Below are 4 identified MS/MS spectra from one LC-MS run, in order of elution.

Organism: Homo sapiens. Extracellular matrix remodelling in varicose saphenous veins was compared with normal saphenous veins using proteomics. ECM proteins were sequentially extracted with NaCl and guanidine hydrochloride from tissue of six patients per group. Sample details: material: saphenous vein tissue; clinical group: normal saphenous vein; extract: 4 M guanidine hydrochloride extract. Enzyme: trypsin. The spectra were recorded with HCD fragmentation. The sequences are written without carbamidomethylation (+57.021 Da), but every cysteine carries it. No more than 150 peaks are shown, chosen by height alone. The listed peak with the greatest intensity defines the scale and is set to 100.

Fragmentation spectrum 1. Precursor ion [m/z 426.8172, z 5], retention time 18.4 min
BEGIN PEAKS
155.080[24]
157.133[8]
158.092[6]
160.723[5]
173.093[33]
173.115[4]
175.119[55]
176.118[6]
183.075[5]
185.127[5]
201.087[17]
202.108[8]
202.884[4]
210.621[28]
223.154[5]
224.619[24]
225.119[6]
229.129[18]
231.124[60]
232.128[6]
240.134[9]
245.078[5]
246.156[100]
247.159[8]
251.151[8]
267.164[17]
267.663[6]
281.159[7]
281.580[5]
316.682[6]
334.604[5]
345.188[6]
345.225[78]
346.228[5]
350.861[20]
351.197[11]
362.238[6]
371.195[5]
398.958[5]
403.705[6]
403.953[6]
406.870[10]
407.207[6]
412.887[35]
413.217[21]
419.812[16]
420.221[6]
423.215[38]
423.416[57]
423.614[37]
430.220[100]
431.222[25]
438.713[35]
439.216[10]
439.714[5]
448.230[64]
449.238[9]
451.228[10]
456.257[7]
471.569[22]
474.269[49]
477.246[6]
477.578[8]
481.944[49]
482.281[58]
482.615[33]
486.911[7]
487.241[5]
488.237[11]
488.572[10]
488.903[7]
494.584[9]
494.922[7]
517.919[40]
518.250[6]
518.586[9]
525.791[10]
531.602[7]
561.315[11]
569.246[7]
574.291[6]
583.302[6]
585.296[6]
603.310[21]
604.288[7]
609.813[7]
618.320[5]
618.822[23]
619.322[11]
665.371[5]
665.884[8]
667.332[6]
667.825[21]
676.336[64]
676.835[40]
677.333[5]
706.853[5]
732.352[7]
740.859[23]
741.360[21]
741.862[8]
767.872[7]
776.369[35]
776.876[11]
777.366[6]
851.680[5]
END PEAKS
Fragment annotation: int. IA-28 157.133; y1-17 158.092; a2 173.093; y3^2 173.115; y1 175.119; b2-18 183.075; int. IA 185.127; b2 201.087; int. HI-28 223.154; b4-18^2 224.619; b4-18^2 isotope 225.119; y2-17 229.129; int. ED 245.078; y2 246.156; y2 isotope 247.159; int. HI 251.151; b5-18^2 281.159; b6-18^2 316.682; y3 345.225; y3 isotope 346.228; y8^3 350.861; y8^3 isotope 351.197; y10^3 412.887; prec-18^5 423.215; prec-17^5 423.416; prec-17^5 isotope 423.614; b8-18^2 438.713; b8-18^2 isotope 439.216; b4-18 448.230; b4-18 isotope 449.238; y11^3 451.228; y4-18 456.257; y4 474.269; y13^3 517.919; y13^3 isotope 518.250; y13^3 2nd isotope 518.586; y8^2 525.791; b5-18 561.315; y9-18^2 574.291; y9^2 583.302; y5-18 585.296; y5 603.310; y10-18^2 609.813; y10^2 618.822; y10^2 isotope 619.322; y11-18^2 667.332; y11-17^2 667.825; y11^2 676.336; y11^2 isotope 676.835; y11^2 2nd isotope 677.333; y12^2 740.859; y12^2 isotope 741.360; y12^2 2nd isotope 741.862; y13^2 776.369; y13^2 isotope 776.876
First choice: EAKHIAEDADRKYEEVAR 99%
Mods: none
Share of listed intensity explained: 63%
Precursor neutral mass: 2129.050 Da

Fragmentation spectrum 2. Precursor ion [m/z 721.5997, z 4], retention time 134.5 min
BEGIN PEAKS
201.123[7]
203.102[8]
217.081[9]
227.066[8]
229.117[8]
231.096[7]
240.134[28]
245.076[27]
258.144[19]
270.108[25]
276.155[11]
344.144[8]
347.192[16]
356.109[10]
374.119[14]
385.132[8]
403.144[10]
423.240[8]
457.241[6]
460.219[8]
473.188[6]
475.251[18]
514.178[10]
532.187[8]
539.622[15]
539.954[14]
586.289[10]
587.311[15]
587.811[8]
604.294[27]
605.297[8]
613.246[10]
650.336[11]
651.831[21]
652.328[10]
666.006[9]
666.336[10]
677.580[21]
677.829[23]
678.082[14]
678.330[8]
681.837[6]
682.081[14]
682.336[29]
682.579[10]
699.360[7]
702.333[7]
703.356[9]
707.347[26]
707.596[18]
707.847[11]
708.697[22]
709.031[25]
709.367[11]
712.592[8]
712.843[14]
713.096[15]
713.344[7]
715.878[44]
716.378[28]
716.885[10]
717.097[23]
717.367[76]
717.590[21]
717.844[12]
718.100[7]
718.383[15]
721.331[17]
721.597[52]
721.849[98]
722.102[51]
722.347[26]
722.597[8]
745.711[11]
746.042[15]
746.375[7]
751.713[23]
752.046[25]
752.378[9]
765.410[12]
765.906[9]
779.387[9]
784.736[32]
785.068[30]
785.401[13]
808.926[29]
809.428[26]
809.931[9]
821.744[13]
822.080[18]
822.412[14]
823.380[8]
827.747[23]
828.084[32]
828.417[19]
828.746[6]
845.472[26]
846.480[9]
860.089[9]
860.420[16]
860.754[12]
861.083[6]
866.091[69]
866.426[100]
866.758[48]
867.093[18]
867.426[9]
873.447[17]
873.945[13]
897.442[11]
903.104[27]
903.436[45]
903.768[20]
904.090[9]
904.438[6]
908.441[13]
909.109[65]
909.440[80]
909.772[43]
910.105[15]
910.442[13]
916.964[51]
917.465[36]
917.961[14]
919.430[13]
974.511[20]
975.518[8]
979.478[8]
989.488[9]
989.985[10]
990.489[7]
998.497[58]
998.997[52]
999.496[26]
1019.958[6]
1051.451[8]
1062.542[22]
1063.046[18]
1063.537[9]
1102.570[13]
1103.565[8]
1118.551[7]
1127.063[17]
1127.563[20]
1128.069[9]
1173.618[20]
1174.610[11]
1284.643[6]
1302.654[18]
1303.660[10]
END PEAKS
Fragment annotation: int. EV-28 201.123; int. TE-28 203.102; int. SE 217.081; int. ED-18 227.066; int. EV 229.117; int. TE 231.096; int. ED 245.076; y2-18 258.144; b3-18 270.108; y2 276.155; int. DEV 344.144; y3 347.192; int. EDE-18 356.109; int. EDE 374.119; b4-18 385.132; b4 403.144; y7^2 423.240; y4-18 457.241; int. EDEV 473.188; y4 475.251; b5-18 514.178; b5 532.187; y14^3 539.622; y14^3 isotope 539.954; y5-18 586.289; y10^2 587.311; y10^2 isotope 587.811; y5 604.294; y5 isotope 605.297; b6-18 613.246; y11^2 651.831; y11^2 isotope 652.328; y17^3 666.006; y17^3 isotope 666.336; y23^4 682.081; y23^4 isotope 682.336; y6-18 699.360; y24^4 707.347; y24^4 isotope 707.596; y24^4 2nd isotope 707.847; y18^3 708.697; y18^3 isotope 709.031; y18^3 2nd isotope 709.367; y12^2 715.878; y12^2 isotope 716.378; y12^2 2nd isotope 716.885; prec-18^4 717.097; prec^4 721.597; prec^4 isotope 721.849; prec^4 2nd isotope 722.102; prec^4 3rd isotope 722.347; y19^3 751.713; y19^3 isotope 752.046; y19^3 2nd isotope 752.378; y13^2 765.410; y13^2 isotope 765.906; y20^3 784.736; y20^3 isotope 785.068; y20^3 2nd isotope 785.401; y14^2 808.926; y14^2 isotope 809.428; y14^2 2nd isotope 809.931; y21^3 827.747; y21^3 isotope 828.084; y21^3 2nd isotope 828.417; y21^3 3rd isotope 828.746; y7 845.472; y7 isotope 846.480; y22^3 866.091; y22^3 isotope 866.426; y22^3 2nd isotope 866.758; y22^3 3rd isotope 867.093; y15^2 873.447; y15^2 isotope 873.945; y16-17^2 908.441; y23^3 909.109; y23^3 isotope 909.440; y23^3 2nd isotope 909.772; y23^3 3rd isotope 910.105; y16^2 916.964; y16^2 isotope 917.465; y16^2 2nd isotope 917.961; y8 974.511; y8 isotope 975.518; y17-18^2 989.488; y17-18^2 isotope 989.985; y17-18^2 2nd isotope 990.489; y17^2 998.497; y17^2 isotope 998.997; y17^2 2nd isotope 999.496; b18^2 1019.958; b9 1051.451; y18^2 1062.542; y18^2 isotope 1063.046; y9 1102.570; y9 isotope 1103.565; y19-17^2 1118.551; y19^2 1127.063; y19^2 isotope 1127.563; y19^2 2nd isotope 1128.069; y10 1173.618; y11-18 1284.643; y11 1302.654; y11 isotope 1303.660
First choice: GTEDEVEKYSESVKEAQEKLEQAEK 99%
Mods: none
Share of listed intensity explained: 77%
Precursor neutral mass: 2882.370 Da

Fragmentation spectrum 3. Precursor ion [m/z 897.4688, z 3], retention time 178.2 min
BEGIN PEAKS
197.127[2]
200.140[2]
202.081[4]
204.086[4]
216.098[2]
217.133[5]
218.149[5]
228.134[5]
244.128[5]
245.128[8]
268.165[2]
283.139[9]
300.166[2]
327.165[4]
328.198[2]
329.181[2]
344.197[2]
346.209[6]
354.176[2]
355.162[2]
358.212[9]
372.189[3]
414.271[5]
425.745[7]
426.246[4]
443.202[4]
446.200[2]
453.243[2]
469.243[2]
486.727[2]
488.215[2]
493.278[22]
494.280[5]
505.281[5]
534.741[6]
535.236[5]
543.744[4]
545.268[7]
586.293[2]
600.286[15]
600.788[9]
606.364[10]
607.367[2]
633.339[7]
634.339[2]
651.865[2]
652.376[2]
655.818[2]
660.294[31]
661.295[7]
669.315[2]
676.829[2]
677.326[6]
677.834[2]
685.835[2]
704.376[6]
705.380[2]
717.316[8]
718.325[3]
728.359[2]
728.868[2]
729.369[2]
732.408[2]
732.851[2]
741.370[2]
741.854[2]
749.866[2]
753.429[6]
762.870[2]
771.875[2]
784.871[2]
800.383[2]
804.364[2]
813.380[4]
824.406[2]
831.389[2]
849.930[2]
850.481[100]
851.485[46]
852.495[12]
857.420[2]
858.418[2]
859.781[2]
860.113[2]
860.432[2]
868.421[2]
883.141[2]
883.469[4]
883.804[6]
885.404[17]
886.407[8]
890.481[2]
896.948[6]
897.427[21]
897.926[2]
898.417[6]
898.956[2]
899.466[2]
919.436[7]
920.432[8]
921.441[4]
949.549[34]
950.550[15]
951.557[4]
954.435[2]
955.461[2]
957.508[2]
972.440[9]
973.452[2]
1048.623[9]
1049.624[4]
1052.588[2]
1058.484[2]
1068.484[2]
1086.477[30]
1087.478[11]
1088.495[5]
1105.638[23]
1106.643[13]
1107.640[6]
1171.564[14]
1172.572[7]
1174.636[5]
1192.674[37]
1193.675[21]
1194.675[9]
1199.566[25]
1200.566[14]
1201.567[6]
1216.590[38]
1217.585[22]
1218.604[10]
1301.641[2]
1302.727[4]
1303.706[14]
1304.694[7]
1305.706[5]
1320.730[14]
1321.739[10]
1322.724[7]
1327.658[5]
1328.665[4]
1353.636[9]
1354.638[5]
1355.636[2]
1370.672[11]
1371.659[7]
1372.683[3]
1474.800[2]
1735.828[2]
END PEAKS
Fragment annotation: int. VP 197.127; y2-18 200.140; int. SN 202.081; int. QS 216.098; int. PF-28 217.133; y2 218.149; int. NL 228.134; int. SGV 244.128; int. PF 245.128; int. K[+43.0058]Q 300.166; y3-18 328.198; y3-17 329.181; int. VPF 344.197; y3 346.209; int. PFI 358.212; int. QSGV 372.189; y7^2 425.745; y7^2 isotope 426.246; b9^2 443.202; b4 446.200; b10^2 486.727; y4 493.278; y4 isotope 494.280; int. PFIF 505.281; b11-18^2 534.741; b11-17^2 535.236; b11^2 543.744; b5 545.268; b12^2 600.286; b12^2 isotope 600.788; y5 606.364; y5 isotope 607.367; int. PFIFQ 633.339; int. PFIFQ isotope 634.339; y12-18^2 651.865; b6 660.294; b6 isotope 661.295; b13-18^2 676.829; b13-17^2 677.326; b13-17^2 isotope 677.834; b13^2 685.835; int. PFIFQA 704.376; int. PFIFQA isotope 705.380; b7 717.316; b7 isotope 718.325; b14^2 749.866; y6 753.429; b15-17^2 784.871; b16-17^2 813.380; y7 850.481; y7 isotope 851.485; y7 2nd isotope 852.495; b9 885.404; b9 isotope 886.407; y8 949.549; y8 isotope 950.550; y8 2nd isotope 951.557; b10-18 954.435; b10 972.440; y9 1048.623; y9 isotope 1049.624; a11 1058.484; b11 1086.477; b11 isotope 1087.478; y10 1105.638; y10 isotope 1106.643; y10 2nd isotope 1107.640; a12 1171.564; a12 isotope 1172.572; y11 1192.674; y11 isotope 1193.675; y11 2nd isotope 1194.675; b12 1199.566; b12 isotope 1200.566; b12 2nd isotope 1201.567; y12-18 1302.727; y12-17 1303.706; y12 1320.730; y12 isotope 1321.739; b13-17 1353.636; b13-17 isotope 1354.638; b13-17 2nd isotope 1355.636; b13 1370.672; y13-17 1474.800
First choice: SSDRVDGPASNLK[+43.0058]QSGVVPFIFQAK 99%
Mods: carbamylation on K13
Share of listed intensity explained: 75%
Precursor neutral mass: 2689.385 Da

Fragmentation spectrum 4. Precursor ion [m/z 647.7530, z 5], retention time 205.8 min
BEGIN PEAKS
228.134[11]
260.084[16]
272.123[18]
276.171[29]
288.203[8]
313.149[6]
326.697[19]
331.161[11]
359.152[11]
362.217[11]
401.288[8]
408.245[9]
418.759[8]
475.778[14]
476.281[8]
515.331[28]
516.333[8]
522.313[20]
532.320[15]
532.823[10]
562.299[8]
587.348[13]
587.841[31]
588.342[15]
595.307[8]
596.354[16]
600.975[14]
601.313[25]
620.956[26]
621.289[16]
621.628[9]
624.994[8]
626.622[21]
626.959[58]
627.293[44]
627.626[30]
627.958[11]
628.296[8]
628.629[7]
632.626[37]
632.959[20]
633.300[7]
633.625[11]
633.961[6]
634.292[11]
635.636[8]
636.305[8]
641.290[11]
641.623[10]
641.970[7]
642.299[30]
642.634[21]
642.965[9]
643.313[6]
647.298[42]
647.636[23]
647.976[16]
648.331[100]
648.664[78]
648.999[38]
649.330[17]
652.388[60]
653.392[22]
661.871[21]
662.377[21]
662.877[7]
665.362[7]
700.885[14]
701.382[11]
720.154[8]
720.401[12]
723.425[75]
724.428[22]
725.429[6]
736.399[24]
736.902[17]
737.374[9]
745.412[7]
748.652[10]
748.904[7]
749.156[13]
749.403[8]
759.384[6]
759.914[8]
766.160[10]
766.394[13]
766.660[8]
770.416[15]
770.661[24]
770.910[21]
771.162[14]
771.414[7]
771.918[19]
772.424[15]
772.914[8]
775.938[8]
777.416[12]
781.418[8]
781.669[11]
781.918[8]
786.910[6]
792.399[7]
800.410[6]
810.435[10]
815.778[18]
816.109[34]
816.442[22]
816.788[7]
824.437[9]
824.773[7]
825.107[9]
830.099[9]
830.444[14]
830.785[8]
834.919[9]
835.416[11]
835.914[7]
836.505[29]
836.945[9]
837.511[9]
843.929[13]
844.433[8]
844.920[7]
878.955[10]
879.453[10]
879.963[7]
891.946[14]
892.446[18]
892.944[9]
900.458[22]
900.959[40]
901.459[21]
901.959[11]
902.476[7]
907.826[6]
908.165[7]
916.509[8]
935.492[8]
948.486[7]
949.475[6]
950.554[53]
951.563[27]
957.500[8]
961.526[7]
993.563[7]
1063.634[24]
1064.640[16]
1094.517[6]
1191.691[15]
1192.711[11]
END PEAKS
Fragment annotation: int. DGV 272.123; y2 288.203; y5^2 326.697; a3 331.161; b3 359.152; y6^2 362.217; y3 401.288; y7^2 418.759; y8^2 475.778; y8^2 isotope 476.281; y4 515.331; y4 isotope 516.333; y9^2 532.320; y9^2 isotope 532.823; y10-17^2 587.841; y10-17^2 isotope 588.342; y10^2 596.354; y5 652.388; y5 isotope 653.392; y11^2 661.871; y17^3 662.377; y6 723.425; y6 isotope 724.428; y6 2nd isotope 725.429; b21^3 800.410; y21^3 815.778; y21^3 isotope 816.109; y21^3 2nd isotope 816.442; b15-17^2 834.919; b15-17^2 isotope 835.416; b15-17^2 2nd isotope 835.914; y7 836.505; y7 isotope 837.511; b16-17^2 891.946; b16-17^2 isotope 892.446; b16-17^2 2nd isotope 892.944; b16^2 900.458; b16^2 isotope 900.959; b16^2 2nd isotope 901.459; b16^2 3rd isotope 901.959; b17-17^2 948.486; y8 950.554; y8 isotope 951.563; y9 1063.634; y9 isotope 1064.640; y10 1191.691
First choice: [+43.0058]-LSDGVFKPDTFHGLKNLMQLNLAHNILR 99%
Mods: carbamylation on the N-terminus
Share of listed intensity explained: 37%
Precursor neutral mass: 3233.729 Da